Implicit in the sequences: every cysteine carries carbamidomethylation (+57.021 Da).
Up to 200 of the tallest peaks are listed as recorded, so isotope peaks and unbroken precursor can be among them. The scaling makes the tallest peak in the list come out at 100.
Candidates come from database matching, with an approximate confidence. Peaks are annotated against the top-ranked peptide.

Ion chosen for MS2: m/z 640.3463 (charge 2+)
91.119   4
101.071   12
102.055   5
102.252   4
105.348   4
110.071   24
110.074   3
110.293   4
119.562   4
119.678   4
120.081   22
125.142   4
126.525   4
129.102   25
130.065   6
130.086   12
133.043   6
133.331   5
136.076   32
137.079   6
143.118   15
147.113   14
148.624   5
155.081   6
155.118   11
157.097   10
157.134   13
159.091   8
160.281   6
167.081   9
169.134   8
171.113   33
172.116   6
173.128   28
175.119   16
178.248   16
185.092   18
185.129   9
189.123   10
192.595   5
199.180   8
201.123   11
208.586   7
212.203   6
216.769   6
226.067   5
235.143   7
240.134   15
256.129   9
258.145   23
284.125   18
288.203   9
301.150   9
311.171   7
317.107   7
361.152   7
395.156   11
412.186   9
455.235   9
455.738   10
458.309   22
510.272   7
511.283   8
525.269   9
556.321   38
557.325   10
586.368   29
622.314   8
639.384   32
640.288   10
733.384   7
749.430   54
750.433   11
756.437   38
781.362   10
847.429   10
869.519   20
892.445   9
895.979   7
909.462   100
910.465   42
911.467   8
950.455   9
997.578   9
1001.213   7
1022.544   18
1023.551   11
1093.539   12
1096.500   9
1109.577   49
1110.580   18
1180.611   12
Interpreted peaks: 101.071 = imm(Q) | 133.043 = imm(C(cam)) | 136.076 = imm(Y) | 137.079 = imm(Y) M+1 | 143.118 = a2 | 171.113 = b2 | 172.116 = b2 M+1 | 175.119 = y1 | 240.134 = b3-H2O | 258.145 = b3 | 288.203 = y2 | 361.152 = SIC internal | 455.235 = y7 2+ | 455.738 = y7 2+ M+1 | 458.309 = y4 | 586.368 = y5 | 749.430 = y6 | 750.433 = y6 M+1 | 909.462 = y7 | 910.465 = y7 M+1 | 911.467 = y7 M+2 | 1022.544 = y8 | 1023.551 = y8 M+1 | 1109.577 = y9 | 1110.580 = y9 M+1 | 1180.611 = y10
Suggested sequence: VASICYQGLLR
Confidence: confident, 99%
Formula: C56H94N16O16S
Share of listed intensity explained: 45%
Bonds covered: 9 of 10
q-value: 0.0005
Cleavage: one end was not made by the enzyme
Residues the ladder does not order: G8-L9

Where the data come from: The sample derives from Prevotella intermedia ATCC 25611 = DSM 20706. Conditions of this sample: strain: ATCC 25611. Enzyme: trypsin. Instrument = Orbitrap Fusion Lumos.